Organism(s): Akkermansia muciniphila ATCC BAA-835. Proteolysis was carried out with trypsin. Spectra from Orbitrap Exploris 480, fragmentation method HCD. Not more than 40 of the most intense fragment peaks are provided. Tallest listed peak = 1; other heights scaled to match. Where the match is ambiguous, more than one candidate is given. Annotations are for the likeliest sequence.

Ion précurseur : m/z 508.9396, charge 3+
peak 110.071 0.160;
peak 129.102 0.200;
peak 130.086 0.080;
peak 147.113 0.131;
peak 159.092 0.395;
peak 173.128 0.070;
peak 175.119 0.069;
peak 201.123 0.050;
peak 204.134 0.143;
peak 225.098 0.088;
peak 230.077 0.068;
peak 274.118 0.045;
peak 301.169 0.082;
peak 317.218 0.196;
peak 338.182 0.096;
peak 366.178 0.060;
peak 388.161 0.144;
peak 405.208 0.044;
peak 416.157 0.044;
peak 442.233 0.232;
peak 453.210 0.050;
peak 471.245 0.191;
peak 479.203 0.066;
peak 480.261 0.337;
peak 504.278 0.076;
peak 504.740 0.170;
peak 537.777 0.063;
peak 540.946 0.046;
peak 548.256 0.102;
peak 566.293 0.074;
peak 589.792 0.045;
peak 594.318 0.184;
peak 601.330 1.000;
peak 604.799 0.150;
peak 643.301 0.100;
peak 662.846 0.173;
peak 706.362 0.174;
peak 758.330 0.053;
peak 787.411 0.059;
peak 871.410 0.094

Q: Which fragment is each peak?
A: 480.26 -> y8^2, 442.23 -> y11^3, 129.10 -> y1-H2O, 317.22 -> y3, 471.25 -> y12^3, 594.32 -> y10^2, 706.36 -> y12^2, 662.85 -> y11^2, 110.07 -> imm(H), 604.80 -> b10^2, 204.13 -> y2, 147.11 -> y1, 338.18 -> b3, 130.09 -> y1-NH3, 566.29 -> b5, 173.13 -> a2, 537.78 -> y9^2, 366.18 -> int HLD, 453.21 -> int SHLD, 201.12 -> b2

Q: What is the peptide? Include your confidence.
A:
1) LSHLDERELDLGK (prob. 0.99)
Likely also present: GGDWPVTER (2+, m/z 508.74): 175.12 -> y1, 230.08 -> b3, 405.21 -> y3, 416.16 -> b4, 504.28 -> y4, 601.33 -> y5, 787.41 -> y6